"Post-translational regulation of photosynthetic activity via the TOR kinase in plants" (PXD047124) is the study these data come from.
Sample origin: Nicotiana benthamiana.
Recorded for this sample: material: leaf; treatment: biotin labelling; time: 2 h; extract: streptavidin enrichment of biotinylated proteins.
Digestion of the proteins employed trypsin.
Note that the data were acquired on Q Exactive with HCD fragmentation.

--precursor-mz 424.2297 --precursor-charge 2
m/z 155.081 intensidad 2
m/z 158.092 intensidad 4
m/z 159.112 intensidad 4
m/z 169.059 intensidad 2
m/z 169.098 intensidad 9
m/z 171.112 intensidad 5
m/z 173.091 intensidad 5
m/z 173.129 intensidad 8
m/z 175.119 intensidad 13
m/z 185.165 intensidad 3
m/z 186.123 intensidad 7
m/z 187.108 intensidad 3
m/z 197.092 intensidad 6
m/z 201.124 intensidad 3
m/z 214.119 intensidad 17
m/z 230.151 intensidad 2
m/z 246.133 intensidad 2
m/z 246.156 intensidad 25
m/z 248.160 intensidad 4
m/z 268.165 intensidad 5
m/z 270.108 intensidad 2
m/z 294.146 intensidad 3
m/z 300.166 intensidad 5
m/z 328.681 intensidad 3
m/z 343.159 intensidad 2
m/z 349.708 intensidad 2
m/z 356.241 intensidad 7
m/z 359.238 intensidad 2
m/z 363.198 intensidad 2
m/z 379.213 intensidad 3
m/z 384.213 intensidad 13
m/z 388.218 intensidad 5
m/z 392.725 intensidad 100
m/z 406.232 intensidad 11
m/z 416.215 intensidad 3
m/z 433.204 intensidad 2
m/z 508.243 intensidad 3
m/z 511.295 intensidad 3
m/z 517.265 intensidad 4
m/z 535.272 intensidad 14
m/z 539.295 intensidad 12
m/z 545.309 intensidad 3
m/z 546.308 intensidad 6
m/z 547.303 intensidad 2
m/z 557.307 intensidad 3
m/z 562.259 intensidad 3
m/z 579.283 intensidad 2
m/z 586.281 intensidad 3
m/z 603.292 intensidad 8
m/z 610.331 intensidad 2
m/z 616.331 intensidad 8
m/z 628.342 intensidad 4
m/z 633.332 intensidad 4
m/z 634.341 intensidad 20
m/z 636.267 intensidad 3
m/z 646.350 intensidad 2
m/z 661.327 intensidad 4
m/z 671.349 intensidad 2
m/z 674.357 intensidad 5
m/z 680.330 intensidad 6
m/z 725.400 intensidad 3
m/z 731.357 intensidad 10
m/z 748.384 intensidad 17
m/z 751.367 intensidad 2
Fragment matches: 248.160 [y2], 406.232 [y4], 535.272 [y5], 634.341 [y6], 748.384 [y7], 214.119 [b2], 230.151 [y2-H2O], 388.218 [y4-H2O], 517.265 [y5-H2O], 616.331 [y6-H2O], 731.357 [y7-NH3], 197.092 [b2-NH3], 186.123 [a2], 343.159 [int. NVE]
Match: VNVEGTTK - confident, 99%
Modifications: none
Theoretical neutral mass: 846.4447 Da
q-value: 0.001
Precursor neutral mass: 846.445 Da